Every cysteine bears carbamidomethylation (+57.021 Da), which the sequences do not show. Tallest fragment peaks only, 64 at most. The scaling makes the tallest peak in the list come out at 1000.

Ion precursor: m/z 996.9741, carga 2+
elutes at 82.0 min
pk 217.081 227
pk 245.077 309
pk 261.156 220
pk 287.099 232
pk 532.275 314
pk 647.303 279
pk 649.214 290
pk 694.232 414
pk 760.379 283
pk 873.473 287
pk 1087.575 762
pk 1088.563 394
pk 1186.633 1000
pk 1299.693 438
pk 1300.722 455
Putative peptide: DEDGNYLVDVILDEAANK, confident, 99%
Modifications: none
Calculated mass: 1991.9324 Da
Precursor error: +0.6 ppm
Explained intensity: 81%
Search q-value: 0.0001
Taxon: Escherichia coli
Residues the ladder does not order: D1-E2, D3-Y6, D9-V10, E14-A16, N17-K18
What each peak is:
- 1186.633: y11
- 1087.575: y10
- 1299.693: y12
- 694.232: b6
- 532.275: y5
- 245.077: b2
- 873.473: y8
- 760.379: y7
- 647.303: y6
- 287.099: internal DGN
- 217.081: a2
- 261.156: y2

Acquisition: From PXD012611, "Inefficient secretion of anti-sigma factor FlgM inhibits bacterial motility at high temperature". The sample was taken from Escherichia coli. Experimental condition: run type: fraction series; material: cells; pool: peptides of all growth temperatures (37°C and 42°C); extract: high pH reversed-phase peptide fraction. The protein sample was treated with trypsin for digestion. Measured on Q Exactive.